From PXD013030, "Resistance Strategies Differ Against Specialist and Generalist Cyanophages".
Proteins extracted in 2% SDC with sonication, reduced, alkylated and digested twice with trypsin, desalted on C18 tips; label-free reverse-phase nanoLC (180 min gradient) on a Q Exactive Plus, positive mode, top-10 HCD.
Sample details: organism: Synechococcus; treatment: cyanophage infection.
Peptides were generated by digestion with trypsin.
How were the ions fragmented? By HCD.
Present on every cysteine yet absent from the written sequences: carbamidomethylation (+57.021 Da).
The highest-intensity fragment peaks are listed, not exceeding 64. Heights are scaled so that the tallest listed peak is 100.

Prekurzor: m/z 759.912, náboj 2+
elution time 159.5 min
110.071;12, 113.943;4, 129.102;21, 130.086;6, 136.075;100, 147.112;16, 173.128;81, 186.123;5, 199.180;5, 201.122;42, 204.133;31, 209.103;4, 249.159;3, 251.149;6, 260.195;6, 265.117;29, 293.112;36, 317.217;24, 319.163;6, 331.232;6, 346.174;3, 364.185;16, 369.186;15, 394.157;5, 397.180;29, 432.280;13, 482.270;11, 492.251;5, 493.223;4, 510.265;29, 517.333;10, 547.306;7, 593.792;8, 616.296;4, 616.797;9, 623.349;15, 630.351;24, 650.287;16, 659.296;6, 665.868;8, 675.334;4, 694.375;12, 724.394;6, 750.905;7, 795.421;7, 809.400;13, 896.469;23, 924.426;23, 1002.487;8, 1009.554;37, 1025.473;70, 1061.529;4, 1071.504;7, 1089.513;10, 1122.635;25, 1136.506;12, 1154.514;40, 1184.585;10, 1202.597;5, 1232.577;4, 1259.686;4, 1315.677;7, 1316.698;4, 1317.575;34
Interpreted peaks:
y1: 147.11
y2: 204.13
y3: 317.22
y5: 517.33
y7: 795.42
y8: 896.47
y9: 1009.55
y10: 1122.64
y11: 1259.69
y11++: 630.35
y12++: 665.87
b4: 397.18
b5: 510.27
b6: 623.35
b7: 724.39
b9: 1002.49
b10: 1089.51
b11: 1202.60
b12: 1315.68
y1-H2O: 129.10
y1-NH3: 130.09
y2-H2O: 186.12
b5-H2O: 492.25
b10-H2O: 1071.50
b11-H2O: 1184.59
a4: 369.19
a5: 482.27
parent-H2O++: 750.91
AH internal: 209.10
HL internal: 251.15
TY internal: 265.12
immonium H: 110.07
immonium Y: 136.08
Candidates, best first:
1) TSAHLLTYDSILGK: 0.99
PTMs: none; Monoisotopic mass: 1517.8090 Da; Share of listed intensity explained: 53%; Cleavages seen: 11 of 13; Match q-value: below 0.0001; Precursor neutral mass: 1517.809 Da
Probable second peptide in the scan: SLYETDDFDTALK (2+), giving b2 201.12, y2 260.20, y3 331.23, b3 364.19, y4 432.28, y5 547.31, y6 694.38, y7 809.40, y8 924.43, y9 1025.47, y10 1154.51, y11 1317.58